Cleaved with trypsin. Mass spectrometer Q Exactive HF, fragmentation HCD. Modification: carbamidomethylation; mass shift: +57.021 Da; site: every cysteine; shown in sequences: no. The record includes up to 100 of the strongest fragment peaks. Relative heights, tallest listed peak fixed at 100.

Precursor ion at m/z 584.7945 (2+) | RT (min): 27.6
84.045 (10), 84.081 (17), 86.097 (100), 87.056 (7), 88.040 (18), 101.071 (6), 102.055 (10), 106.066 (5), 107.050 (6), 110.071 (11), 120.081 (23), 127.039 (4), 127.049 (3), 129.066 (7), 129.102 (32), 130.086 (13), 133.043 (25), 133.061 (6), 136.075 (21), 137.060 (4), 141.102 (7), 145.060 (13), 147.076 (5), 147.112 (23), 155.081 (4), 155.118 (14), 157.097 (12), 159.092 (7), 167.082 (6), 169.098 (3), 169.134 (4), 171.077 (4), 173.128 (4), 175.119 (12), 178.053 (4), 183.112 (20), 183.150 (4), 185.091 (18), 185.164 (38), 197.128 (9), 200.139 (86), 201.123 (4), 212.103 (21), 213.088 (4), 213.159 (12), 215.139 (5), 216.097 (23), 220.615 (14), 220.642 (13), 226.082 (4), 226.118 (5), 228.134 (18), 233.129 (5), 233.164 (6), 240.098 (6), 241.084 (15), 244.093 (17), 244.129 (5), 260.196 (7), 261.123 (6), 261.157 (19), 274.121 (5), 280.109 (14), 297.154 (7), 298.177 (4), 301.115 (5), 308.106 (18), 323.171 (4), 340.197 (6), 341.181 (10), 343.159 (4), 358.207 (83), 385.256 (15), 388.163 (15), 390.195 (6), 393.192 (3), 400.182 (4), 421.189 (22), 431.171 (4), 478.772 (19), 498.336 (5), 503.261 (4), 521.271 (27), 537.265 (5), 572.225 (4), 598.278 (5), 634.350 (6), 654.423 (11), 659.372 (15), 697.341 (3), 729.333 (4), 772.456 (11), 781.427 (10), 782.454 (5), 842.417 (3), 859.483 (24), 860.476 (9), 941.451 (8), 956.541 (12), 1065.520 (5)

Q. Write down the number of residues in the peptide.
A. A total of 9 residues.

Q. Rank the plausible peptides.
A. NLCFIYPNK
Estimated confidence: 99%

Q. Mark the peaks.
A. immonium K-17 = 84.081 | immonium L/I = 86.097 | a1 = 87.056 | immonium F = 120.081 | y1-18 = 129.102 | y1-17 = 130.086 | immonium C(cam) = 133.043 | immonium Y = 136.075 | y1 = 147.112 | a2 = 200.139 | b2 = 228.134 | y2-17 = 244.129 | y2 = 261.157 | y3-18 = 340.197 | y3-17 = 341.181 | y3 = 358.207 | b3 = 388.163 | int(LCF) = 421.189 | y4-18 = 503.261 | y4 = 521.271 | y5 = 634.350 | y6 = 781.427 | y7 = 941.451